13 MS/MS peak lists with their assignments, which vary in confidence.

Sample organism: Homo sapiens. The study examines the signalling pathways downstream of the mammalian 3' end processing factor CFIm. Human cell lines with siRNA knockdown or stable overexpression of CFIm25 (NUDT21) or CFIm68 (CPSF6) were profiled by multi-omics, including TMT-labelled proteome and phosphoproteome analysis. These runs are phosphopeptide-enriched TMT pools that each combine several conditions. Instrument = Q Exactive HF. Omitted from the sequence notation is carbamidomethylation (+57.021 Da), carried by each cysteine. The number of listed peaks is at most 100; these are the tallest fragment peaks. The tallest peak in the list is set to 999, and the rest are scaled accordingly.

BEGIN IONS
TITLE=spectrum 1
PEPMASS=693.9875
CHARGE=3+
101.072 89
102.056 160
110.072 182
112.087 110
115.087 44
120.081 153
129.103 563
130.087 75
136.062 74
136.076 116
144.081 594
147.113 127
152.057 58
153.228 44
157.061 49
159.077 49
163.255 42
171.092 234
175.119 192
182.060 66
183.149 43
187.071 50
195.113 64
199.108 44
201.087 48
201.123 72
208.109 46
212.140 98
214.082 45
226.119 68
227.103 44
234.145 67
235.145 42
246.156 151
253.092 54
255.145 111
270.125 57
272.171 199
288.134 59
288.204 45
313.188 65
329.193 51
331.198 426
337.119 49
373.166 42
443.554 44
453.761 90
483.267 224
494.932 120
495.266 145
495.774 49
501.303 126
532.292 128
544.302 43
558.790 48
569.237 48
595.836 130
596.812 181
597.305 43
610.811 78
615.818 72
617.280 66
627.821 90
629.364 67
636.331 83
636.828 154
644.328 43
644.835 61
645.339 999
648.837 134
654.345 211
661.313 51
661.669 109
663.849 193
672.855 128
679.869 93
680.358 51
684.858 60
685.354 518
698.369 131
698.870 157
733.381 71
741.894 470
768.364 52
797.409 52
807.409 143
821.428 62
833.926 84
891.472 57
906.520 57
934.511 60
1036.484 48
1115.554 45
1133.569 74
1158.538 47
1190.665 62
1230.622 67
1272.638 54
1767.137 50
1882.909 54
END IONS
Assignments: no ion series assigned
Best match: unassigned

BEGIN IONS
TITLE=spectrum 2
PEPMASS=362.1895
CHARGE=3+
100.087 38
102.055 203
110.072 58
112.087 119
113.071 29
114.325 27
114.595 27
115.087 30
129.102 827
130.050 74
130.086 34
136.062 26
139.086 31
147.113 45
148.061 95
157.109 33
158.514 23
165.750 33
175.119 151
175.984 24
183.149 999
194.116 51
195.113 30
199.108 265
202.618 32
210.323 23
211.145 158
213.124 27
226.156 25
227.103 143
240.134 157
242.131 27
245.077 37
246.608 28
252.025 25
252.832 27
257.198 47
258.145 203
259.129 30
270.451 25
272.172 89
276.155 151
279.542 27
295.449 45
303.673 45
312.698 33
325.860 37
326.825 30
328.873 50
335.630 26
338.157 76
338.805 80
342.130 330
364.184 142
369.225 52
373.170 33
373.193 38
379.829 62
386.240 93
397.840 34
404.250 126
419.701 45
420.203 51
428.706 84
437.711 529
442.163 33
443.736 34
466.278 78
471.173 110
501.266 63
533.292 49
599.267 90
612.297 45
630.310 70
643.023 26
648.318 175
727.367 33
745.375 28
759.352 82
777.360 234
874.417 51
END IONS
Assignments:
- 147.113: y1 +K
- 404.250: y3 +RT
- 727.367: y6 +GS(ph)V
- 364.184: y6++
- 874.417: y7 +F
- 437.711: y7++
- 211.145: b2 +PI
- 129.102: y1-H2O
- 130.086: y1-NH3
- 386.240: y3-H2O
- 194.116: y3-NH3++
- 428.706: y7-H2O++
- 183.149: a2
- 112.087: immonium R-NH3
Best match: PIFGS(ph)VRTK
ID confidence: fair, 75%
Also possible: PIFGSVRT(ph)K (speculative, 15%)

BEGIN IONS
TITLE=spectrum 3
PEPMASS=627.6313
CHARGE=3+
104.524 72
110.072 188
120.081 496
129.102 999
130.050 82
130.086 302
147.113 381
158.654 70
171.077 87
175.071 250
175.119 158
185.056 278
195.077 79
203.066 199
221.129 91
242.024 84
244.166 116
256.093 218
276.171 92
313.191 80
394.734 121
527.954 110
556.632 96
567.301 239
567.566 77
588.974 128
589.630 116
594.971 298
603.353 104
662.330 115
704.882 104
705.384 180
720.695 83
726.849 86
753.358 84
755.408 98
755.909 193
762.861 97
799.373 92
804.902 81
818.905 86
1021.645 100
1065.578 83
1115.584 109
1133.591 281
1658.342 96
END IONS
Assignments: no ion series assigned
Best match: not identified

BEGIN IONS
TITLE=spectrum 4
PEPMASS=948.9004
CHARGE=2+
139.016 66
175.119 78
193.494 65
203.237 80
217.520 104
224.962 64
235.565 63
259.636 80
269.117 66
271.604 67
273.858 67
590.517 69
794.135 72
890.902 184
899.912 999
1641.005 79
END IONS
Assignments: no ion series assigned
Best match: unidentified

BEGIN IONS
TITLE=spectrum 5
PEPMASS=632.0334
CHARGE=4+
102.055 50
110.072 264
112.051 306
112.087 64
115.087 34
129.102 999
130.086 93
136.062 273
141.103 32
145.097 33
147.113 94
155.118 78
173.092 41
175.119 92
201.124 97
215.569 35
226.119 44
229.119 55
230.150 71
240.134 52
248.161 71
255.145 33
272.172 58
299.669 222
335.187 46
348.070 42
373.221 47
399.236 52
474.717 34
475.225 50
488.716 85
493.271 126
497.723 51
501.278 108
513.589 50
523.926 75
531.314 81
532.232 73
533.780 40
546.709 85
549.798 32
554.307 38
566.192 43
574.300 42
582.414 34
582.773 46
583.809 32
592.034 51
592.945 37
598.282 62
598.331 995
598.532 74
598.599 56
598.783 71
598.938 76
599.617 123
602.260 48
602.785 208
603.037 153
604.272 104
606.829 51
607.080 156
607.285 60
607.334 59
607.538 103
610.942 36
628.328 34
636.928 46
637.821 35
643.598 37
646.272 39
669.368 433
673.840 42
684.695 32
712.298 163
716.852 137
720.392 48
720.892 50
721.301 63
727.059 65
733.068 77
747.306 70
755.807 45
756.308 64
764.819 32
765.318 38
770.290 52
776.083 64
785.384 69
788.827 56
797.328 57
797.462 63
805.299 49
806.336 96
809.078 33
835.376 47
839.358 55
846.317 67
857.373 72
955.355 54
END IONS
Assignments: no ion series assigned
Best match: unknown

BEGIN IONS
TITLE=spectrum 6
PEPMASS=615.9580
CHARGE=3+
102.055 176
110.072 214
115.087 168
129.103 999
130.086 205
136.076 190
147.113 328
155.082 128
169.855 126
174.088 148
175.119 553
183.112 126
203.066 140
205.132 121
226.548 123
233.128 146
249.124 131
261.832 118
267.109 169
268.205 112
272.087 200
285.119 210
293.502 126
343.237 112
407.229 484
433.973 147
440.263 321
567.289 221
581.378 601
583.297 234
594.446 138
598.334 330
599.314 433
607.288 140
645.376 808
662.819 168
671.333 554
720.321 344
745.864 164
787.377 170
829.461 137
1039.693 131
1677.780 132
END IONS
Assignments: no ion series assigned
Best match: no confident match

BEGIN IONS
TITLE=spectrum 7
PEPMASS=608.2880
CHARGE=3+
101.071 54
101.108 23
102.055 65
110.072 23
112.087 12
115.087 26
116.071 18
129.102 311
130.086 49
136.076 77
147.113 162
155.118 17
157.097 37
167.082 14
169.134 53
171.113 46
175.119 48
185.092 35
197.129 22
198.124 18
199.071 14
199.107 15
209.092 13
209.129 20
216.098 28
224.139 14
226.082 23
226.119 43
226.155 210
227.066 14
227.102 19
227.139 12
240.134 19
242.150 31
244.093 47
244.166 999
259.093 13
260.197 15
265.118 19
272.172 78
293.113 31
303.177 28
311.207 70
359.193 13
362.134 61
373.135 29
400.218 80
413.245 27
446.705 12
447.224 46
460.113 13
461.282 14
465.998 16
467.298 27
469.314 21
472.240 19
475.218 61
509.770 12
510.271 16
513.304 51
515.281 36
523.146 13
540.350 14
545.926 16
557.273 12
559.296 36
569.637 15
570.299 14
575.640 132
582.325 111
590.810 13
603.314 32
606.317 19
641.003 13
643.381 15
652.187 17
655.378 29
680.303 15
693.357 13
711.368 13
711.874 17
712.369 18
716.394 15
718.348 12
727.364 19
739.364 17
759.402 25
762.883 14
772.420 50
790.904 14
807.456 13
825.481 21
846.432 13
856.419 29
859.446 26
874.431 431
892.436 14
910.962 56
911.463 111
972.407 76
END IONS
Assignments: no ion series assigned
Best match: unknown

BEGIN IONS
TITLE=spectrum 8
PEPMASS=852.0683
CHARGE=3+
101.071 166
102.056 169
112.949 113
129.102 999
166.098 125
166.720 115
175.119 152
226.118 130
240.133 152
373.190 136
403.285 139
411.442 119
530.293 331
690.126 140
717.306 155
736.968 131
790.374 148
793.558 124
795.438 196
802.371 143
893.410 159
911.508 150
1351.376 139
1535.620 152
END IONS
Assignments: no ion series assigned
Best match: no reliable match

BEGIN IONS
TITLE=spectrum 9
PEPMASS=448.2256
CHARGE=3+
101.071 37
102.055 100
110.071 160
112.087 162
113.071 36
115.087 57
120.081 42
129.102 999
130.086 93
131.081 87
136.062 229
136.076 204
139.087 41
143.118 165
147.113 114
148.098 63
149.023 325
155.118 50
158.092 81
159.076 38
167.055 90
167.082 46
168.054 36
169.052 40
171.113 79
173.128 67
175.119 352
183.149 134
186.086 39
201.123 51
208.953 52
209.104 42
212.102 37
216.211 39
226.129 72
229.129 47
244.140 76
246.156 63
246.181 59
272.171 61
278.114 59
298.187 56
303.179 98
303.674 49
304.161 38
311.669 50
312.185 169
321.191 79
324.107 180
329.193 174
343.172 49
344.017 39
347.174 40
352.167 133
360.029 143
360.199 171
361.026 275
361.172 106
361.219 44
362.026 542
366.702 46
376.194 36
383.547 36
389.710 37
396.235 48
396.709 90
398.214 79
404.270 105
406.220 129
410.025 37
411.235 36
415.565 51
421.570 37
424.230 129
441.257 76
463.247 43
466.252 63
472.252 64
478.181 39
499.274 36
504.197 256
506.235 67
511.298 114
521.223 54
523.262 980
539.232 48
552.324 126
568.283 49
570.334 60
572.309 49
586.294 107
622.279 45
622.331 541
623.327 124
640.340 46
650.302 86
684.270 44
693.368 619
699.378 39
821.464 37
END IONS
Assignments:
- 175.119: y1 +R
- 246.156: y2 +A
- 360.199: y3 +N
- 523.262: y4 +Y
- 622.331: y5 +V
- 311.669: y5++
- 693.368: y6 +A
- 821.464: y7 +K
- 411.235: y7++
- 324.107: b2 +RS(ph)
- 650.302: b5 +PTK
- 361.172: b6++ +A
- 158.092: y1-NH3
- 229.129: y2-NH3
- 343.172: y3-NH3
- 506.235: y4-NH3
- 226.129: b2-H3PO4
- 424.230: b4-H3PO4
- 504.197: b4-H2O
- 552.324: b5-H3PO4
- 312.185: b6-H3PO4++
- 352.167: b6-H2O++
- 415.565: parent-H3PO4+++
- 112.087: immonium R-NH3
- 136.076: immonium Y
- 623.327: y5 isotope
Best match: RS(ph)PTKAVYNAR
ID confidence: good, 95%

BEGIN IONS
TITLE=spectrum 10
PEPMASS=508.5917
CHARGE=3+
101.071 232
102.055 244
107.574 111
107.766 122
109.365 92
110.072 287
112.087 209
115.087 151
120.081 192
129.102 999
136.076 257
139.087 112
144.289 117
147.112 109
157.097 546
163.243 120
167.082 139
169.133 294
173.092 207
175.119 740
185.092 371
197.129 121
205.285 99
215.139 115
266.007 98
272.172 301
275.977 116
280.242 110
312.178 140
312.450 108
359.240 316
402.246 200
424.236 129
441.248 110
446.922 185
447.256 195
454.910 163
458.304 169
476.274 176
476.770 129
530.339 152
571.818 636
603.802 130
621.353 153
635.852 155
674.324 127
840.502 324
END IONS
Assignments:
- 175.119: y1 +R
- 402.246: y3 +NL
- 530.339: y4 +K
- 185.092: b2 +SP
- 840.502: y7-H3PO4
- 571.818: y10-H3PO4++
- 621.353: y11-H3PO4++
- 167.082: b2-H2O
- 157.097: a2
- 101.071: immonium Q
- 112.087: immonium R-NH3
Best match: SPVSSQQS(ph)LKNLR
ID confidence: fair, 80%
Also possible: SPVSS(ph)QQSLKNLR (speculative, 10%); SPVS(ph)SQQSLKNLR (speculative, 10%)

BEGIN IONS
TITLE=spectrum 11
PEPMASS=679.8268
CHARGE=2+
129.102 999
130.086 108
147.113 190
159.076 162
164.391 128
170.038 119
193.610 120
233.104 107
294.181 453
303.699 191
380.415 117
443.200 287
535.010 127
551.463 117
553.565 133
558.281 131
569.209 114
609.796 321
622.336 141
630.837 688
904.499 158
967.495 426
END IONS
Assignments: no ion series assigned
Best match: unknown

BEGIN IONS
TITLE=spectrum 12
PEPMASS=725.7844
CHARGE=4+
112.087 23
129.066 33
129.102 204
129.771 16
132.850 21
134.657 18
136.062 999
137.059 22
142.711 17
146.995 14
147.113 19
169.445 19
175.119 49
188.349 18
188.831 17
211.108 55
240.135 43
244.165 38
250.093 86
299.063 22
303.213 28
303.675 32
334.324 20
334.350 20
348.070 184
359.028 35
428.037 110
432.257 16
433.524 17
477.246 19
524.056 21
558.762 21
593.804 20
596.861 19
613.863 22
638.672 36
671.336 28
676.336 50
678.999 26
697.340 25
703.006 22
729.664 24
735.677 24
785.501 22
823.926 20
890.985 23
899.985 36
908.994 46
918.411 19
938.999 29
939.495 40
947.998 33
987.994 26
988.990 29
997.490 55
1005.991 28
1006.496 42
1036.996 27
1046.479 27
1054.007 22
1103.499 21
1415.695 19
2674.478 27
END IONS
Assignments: no ion series assigned
Best match: unidentified

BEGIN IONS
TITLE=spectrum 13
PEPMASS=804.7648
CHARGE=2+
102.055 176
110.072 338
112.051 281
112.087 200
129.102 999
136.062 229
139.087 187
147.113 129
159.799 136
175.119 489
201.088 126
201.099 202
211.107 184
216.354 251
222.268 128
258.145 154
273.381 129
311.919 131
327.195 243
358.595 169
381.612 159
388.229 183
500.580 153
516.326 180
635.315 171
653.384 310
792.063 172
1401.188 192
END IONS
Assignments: no ion series assigned
Best match: no peptide assigned